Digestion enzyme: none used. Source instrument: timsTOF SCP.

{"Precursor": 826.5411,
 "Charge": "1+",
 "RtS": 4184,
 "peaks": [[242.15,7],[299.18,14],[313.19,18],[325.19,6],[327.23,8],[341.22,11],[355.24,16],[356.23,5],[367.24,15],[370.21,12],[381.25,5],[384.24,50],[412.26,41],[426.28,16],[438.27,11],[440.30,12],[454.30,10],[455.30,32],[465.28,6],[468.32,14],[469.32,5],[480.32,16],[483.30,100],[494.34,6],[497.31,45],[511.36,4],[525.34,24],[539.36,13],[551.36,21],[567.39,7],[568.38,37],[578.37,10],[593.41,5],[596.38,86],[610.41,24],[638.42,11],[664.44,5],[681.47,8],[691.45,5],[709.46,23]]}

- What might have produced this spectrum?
  1. AAVGLALLV (0.99)

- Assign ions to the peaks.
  {"242.15": "b3", "299.18": "b4", "341.22": "internal-AVGL", "355.24": "internal-GLAL", "412.26": "b5", "455.30": "a6", "465.28": "b6-18", "483.30": "b6", "568.38": "a7", "578.37": "b7-18", "596.38": "b7", "681.47": "a8", "691.45": "b8-18", "709.46": "b8"}

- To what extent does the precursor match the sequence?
  Using the theoretical m/z of 826.5397, one obtains an error of +1.7 ppm.

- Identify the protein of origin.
  NADH-ubiquinone oxidoreductase chain 4L (MT-ND4L, P03901), residues 71 to 79.

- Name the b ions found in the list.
  b3, b4, b5, b6, b7 and b8.

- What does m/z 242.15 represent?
  m/z 242.15 represents b3, namely the first 3 residues (AAV), charge 1+.